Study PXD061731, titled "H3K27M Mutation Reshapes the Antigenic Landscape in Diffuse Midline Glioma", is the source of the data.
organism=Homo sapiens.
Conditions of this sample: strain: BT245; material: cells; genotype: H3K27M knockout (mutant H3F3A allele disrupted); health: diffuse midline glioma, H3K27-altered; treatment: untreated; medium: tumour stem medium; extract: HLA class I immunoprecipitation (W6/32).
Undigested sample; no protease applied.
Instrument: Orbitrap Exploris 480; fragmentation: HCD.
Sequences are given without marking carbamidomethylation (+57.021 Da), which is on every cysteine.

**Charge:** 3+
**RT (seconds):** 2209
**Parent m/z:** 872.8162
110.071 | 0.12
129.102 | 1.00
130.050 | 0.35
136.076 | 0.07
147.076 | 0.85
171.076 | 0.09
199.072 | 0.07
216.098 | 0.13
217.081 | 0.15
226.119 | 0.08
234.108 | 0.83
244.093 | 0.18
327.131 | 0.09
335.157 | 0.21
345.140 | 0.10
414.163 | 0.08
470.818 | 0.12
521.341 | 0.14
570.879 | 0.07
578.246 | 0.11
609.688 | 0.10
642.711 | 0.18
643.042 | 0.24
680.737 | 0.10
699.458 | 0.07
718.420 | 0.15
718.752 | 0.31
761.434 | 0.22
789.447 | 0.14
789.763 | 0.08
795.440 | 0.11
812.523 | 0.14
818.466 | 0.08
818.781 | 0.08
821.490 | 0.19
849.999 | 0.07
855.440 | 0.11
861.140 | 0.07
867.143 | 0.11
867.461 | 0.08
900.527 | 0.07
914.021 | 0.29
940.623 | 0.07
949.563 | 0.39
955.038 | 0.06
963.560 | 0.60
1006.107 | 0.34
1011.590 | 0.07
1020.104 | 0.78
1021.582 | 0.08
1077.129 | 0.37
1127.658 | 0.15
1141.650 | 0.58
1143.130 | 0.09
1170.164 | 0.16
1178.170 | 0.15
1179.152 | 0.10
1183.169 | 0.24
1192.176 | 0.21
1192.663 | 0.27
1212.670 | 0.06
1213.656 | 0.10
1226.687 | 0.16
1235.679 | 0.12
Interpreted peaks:
147.076	y1+
234.108	y2+
335.157	y3+
578.246	y5+
699.458	b6+
812.523	b7+
940.623	b8+
470.818	b8++
521.341	b9++
570.879	b10++
821.490	b14++
849.999	b15++
914.021	b16++
963.560	b17++
1020.104	b18++
1077.129	b19++
1141.650	b20++
1192.176	b21++
1235.679	b22++
130.050	y1-NH3+
216.098	y2-H2O+
217.081	y2-NH3+
1192.663	y21-NH3++
955.038	b17-NH3++
1011.590	b18-NH3++
1183.169	b21-H2O++
1226.687	b22-H2O++
867.143	p-NH3+++
244.093	internal NE
327.131	internal NET-H2O
345.140	internal NET
Top candidate: SKRTLLIKTVETRDGQVINETSQ [secure]
PTMs: none | Chemical formula: C110H194N34O39 | Monoisotopic mass: 2615.4242 Da | Precursor mass error: +1.0 ppm | Bonds covered: 14 of 22 | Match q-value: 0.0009 | From protein: Vimentin (VIM, P08670) | Position in protein: 438-460 | Species: Homo sapiens | Measured neutral mass: 2615.427 Da | Order not shown by the fragments: S1-L6, E11-D14